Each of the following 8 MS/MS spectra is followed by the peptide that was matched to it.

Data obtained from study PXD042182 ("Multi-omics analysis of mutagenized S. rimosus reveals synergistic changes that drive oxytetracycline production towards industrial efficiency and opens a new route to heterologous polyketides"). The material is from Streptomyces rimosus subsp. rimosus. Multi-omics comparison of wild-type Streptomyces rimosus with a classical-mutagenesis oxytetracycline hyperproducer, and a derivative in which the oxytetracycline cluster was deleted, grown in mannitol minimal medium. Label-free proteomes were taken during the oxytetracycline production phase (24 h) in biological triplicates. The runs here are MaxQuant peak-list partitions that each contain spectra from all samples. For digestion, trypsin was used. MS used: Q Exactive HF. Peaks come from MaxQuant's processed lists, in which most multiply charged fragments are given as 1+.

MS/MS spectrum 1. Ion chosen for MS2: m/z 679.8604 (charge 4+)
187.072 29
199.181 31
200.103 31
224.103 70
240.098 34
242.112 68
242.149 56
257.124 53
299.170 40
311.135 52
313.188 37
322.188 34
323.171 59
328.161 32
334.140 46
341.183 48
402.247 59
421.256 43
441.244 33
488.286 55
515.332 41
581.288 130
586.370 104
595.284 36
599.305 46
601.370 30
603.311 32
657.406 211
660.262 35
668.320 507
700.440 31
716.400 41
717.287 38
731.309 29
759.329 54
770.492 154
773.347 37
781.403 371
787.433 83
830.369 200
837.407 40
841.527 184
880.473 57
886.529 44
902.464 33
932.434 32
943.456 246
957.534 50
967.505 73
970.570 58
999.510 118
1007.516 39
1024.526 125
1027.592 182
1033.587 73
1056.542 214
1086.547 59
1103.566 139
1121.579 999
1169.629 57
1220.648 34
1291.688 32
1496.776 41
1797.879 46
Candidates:
  IAVDEAC[+57.0215]AILLQQAVPGSVLSC[+57.0215]VFR (confidence 99%)
Ions assigned: y10 1121.579, y5 668.320, y6 781.403, b9 943.456, b10 1056.542, b8 830.369, y10-H2O 1103.566, y4 581.288, y9 1024.526, y8 967.505, internal PGS-H2O 224.103, internal PGS 242.112, b11 1169.629, y7 880.473, internal LQ 242.149, b7 759.329, internal QQ 257.124, internal VPGS 341.183, b6 599.305, y3 421.256, b14 1496.776, internal QAV 299.170, y2 322.188, y11 1220.648, internal LQQA 441.244, internal QQA 328.161, y12 1291.688, internal QA 200.103

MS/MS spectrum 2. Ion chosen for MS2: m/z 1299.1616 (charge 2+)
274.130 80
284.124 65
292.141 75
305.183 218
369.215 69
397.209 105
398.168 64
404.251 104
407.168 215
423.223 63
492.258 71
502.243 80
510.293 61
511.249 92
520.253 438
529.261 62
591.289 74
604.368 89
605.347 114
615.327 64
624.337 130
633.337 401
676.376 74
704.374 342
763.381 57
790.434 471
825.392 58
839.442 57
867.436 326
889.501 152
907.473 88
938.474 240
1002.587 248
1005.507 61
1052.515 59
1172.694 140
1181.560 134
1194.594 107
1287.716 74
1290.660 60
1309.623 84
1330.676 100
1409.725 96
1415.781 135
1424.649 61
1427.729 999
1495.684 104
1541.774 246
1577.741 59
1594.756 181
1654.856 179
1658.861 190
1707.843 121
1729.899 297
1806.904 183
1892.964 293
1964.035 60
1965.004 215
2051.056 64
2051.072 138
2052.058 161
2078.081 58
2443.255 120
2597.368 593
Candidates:
  GPHDLIAYANEGADAVLVGESLVTGK via the M+1 peak (confidence 90%)
Ions assigned: y8 790.434, b5 520.253, b6 633.337, b7 704.374, b8 867.436, y18 1729.899, y19 1892.964, y10 1002.587, b9 938.474, y3 305.183, b4 407.168, y17 1658.861, b18 1806.904, b16 1594.756, y9 889.501, y12 1172.694, y15 1415.781, b11 1181.560, b17 1707.843, b15 1495.684, y4 404.251, y6 604.368, b13 1309.623, b5-H2O 502.243, b3-H2O 274.130, b3 292.141, y13 1287.716, a7 676.376, a5 492.258, b6-H2O 615.327, b14 1424.649, b10 1052.515, a8 839.442

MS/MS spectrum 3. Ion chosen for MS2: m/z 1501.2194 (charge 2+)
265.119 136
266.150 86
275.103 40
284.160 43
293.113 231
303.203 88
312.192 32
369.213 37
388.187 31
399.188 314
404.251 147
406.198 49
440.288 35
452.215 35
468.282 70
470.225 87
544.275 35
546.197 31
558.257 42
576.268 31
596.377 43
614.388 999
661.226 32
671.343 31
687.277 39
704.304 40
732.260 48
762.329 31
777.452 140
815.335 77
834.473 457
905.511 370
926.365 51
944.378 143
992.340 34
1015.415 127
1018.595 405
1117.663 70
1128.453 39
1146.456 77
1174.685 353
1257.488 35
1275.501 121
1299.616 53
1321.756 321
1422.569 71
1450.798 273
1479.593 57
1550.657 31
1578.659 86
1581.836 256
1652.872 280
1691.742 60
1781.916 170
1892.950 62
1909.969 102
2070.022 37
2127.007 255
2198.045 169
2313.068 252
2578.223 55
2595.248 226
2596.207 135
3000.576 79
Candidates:
  EYIPSVDAGC[+57.0215]QEAMEFGVLAGYPLTGVK (confidence 99%)
Ions assigned: y6 614.388, y8 834.473, y10 1018.595, y9 905.511, y12 1174.685, y13 1321.756, internal PSVD 399.188, y16 1652.872, y14 1450.798, y15 1581.836, b2 293.113, y17 1781.916, y4 404.251, y7 777.452, a2 265.119, y18 1909.969, y3 303.203, internal PSVDA 470.225, internal PSV-H2O 266.150, y11 1117.663, internal PLTGV 468.282, y18-NH3 1892.950, y25-H2O 2578.223, b3 406.198, y6-H2O 596.377, internal PSV 284.160, b2-H2O 275.103, internal PLTG 369.213, y19 2070.022, internal PLT 312.192, b6-H2O 671.343, b3-H2O 388.187

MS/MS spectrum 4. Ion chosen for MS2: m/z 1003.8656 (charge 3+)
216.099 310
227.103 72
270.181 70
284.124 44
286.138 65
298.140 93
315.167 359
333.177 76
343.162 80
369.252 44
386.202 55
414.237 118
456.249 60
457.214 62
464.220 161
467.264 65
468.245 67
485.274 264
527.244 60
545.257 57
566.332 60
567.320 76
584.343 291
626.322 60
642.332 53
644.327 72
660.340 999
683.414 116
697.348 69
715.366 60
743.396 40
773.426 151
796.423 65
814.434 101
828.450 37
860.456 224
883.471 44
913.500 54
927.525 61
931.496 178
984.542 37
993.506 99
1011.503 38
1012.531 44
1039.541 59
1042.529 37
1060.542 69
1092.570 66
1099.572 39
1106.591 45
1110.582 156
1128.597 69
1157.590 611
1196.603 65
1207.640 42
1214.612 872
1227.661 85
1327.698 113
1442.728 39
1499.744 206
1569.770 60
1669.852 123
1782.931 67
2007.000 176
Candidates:
  SQVVAVVTDGTAVLGLGDIGPEASLPVMEGK (confidence 99%)
Ions assigned: y6 660.340, y12 1214.612, y11 1157.590, b3 315.167, b2 216.099, b6 584.343, b5 485.274, y8 860.456, y15 1499.744, y9 931.496, y4 464.220, b12-H2O 1110.582, y7 773.426, y17 1669.852, b4 414.237, b7 683.414, y13 1327.698, b3-NH3 298.140, b13 1227.661, internal GLGD 343.162, y3 333.177, b6-NH3 567.320, internal PE 227.103, internal VVA 270.181, y10 1060.542, b12 1128.597, b5-NH3 468.245, y18 1782.931, y12-H2O 1196.603, b5-H2O 467.264, internal LGD 286.138, internal PVME 457.214, b6-H2O 566.332, b11-H2O 1039.541, y6-H2O 642.332, internal VVAV 369.252, internal GPE 284.124, y14 1442.728, y10-H2O 1042.529

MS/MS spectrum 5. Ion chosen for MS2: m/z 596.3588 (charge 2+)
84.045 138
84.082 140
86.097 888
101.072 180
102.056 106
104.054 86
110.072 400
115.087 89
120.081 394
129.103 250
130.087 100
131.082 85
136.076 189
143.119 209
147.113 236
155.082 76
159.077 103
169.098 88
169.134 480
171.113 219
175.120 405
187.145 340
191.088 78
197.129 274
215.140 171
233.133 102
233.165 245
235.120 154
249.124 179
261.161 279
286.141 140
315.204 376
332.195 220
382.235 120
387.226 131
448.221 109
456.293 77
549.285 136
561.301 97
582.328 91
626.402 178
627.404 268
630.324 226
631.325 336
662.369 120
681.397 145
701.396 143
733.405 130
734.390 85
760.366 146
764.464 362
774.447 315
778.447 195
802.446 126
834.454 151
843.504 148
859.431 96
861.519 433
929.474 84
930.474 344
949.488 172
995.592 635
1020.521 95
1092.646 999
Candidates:
  VPPGSLVAGVPAK (confidence 90%)
Ions assigned: y12 1092.646, imm(L/I) 86.097, y11 995.592, a2 169.134, y3 315.204, b2 197.129, y1-H2O 129.103, y1 147.113, b9 778.447, imm(K-NH3) 84.082, y1-NH3 130.087

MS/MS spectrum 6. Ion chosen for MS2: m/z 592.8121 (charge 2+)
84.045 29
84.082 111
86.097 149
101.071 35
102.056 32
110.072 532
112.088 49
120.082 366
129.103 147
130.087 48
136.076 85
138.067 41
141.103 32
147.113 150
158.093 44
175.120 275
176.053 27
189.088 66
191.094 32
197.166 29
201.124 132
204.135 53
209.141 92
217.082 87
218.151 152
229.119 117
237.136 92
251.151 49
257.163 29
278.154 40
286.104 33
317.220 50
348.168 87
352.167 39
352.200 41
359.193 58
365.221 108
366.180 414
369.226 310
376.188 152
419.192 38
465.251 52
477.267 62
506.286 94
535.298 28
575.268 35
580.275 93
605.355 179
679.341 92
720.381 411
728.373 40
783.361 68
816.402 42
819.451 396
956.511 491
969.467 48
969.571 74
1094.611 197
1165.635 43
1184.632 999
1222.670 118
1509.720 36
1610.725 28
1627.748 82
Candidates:
  DLHVDVHPPR (confidence 99%)
Ions assigned: imm(H) 110.072, y8 956.511, b3 366.180, y6 720.381, y7 819.451, y3 369.226, y1 175.120, y5 605.355, imm(L/I) 86.097, a2 201.124, b2 229.119, y4 506.286, b5 580.275, b6 679.341, internal HV-CO 209.141, internal HV 237.136, b3-H2O 348.168, b4 465.251, imm(R-NH3) 112.088, internal LH 251.151, y1-NH3 158.093, b7 816.402, y3-NH3 352.200, y9 2+ 535.298

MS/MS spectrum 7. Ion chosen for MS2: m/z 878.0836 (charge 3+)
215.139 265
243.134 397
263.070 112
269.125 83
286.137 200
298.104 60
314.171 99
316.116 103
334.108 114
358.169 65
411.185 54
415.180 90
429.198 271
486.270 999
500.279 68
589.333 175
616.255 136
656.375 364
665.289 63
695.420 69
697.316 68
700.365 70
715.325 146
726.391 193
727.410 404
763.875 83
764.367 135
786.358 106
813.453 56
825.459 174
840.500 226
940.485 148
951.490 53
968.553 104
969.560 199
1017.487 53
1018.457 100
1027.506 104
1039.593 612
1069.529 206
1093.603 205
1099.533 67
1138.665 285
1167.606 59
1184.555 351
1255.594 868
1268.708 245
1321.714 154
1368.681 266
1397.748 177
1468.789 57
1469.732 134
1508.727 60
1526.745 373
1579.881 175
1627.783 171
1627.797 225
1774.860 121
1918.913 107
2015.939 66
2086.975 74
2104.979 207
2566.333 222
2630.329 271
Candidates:
  LEADVADGSFTGTIADEDVHTALER (confidence 99%)
Ions assigned: y11 1255.594, b2 243.134, y14 1526.745, y10 1184.555, b4 429.198, y12 1368.681, a2 215.139, y15 1627.797, y20 2104.979, y9 1069.529, y6 726.391, y5 589.333, y7 825.459, y8 940.485, y13 1469.732, y16 1774.860, y18 1918.913, internal EAD 316.116, b3 314.171, internal EADV 415.180, y14 2+ 763.875, y20-H2O 2086.975, y19-H2O 2015.939, y14-H2O 1508.727, internal EAD-H2O 298.104, b4-H2O 411.185

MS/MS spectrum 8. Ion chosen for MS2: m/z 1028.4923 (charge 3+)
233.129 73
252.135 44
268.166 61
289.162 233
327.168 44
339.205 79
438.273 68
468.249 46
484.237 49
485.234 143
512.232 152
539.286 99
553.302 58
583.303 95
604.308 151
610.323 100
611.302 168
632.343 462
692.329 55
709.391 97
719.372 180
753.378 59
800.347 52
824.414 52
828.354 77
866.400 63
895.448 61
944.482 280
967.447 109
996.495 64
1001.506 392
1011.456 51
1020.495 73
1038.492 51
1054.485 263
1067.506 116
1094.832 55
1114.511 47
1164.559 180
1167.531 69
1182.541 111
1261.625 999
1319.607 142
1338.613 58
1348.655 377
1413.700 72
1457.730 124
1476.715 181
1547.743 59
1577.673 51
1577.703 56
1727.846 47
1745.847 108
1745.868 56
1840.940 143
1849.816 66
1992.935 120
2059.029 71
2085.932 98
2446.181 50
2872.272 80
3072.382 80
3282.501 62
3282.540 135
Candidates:
  AAEPVAAVDAEAGGEPTAGASPYGPQSPGPYAK (confidence 99%)
Ions assigned: y12 1261.625, y6 632.343, y10 1001.506, y13 1348.655, y9 944.482, y15 1476.715, y11 1164.559, y7 719.372, internal PTAGAS 485.234, y18 1745.847, b7 610.323, b6 539.286, b8 709.391, internal PVAA 339.205, internal PVAAV 438.273, internal PVA 268.166, b10 895.448, y16 1547.743, internal PVAAVD 553.302, b15 1338.613, b9 824.414, y18-H2O 1727.846, b5 468.249, internal PGP 252.135, internal PTAG 327.168